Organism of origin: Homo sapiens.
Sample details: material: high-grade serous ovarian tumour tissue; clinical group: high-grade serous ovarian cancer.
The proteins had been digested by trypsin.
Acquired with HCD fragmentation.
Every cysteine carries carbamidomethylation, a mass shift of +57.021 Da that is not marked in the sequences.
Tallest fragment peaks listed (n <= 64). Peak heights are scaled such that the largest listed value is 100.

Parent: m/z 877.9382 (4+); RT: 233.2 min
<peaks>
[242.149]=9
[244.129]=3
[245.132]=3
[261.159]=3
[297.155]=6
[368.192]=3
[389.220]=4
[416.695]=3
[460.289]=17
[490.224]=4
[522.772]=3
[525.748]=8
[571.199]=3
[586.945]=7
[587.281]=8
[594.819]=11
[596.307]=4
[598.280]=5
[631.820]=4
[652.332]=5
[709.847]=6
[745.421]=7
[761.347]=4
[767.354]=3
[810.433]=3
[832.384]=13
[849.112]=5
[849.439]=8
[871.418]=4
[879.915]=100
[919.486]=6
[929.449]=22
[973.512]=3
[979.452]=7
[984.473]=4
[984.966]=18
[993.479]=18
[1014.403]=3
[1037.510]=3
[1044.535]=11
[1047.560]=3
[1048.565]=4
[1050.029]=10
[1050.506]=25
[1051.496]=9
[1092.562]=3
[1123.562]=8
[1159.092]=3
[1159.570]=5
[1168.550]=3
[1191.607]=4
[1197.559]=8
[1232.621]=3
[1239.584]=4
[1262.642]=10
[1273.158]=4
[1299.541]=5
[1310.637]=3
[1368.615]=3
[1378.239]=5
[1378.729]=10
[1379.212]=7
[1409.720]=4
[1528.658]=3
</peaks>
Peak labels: 460.29: y4; 745.42: y7 +AVD; 594.82: y11²⁺; 652.33: y12²⁺ +D; 709.85: y13²⁺ +D; 767.35: y14²⁺ +D; 879.92: y16²⁺ +PQ; 586.95: y16³⁺; 929.45: y17²⁺ +V; 993.48: y18²⁺ +Q; 1050.03: y19²⁺ +I; 1123.56: y20²⁺ +F; 1159.09: y21²⁺ +A; 1232.62: y22²⁺ +F; 810.43: b8; 973.51: b9 +Y; 1044.54: b10 +A; 1191.61: b11 +F; 1262.64: b12 +A; 1409.72: b13 +F; 871.42: y16-NH3²⁺; 984.47: y18-H2O²⁺; 984.97: y18-NH3²⁺; 242.15: internal IQ; 261.16: internal FI; 297.16: internal PAQ; 368.19: internal PAQA; 389.22: internal FIQ; 571.20: internal PQDDD; 598.28: internal PAQATE; 587.28: y16³⁺ M+1
Proposed sequence: VLPAQATEYAFAFIQVPQDDDARTDAVDSVVR via the M+1 peak (confidence 90%)
Molecular formula: C155H239N41O52
Calculated mass: 3506.7318 Da
From protein: Staphylococcal nuclease domain-containing protein 1 (SND1, Q7KZF4)
Measured neutral mass: 3507.724 Da (M+1 peak)
Stretches of unproven order: V1-E8, P17-Q18, A22-D25, A26-D28, S29-R32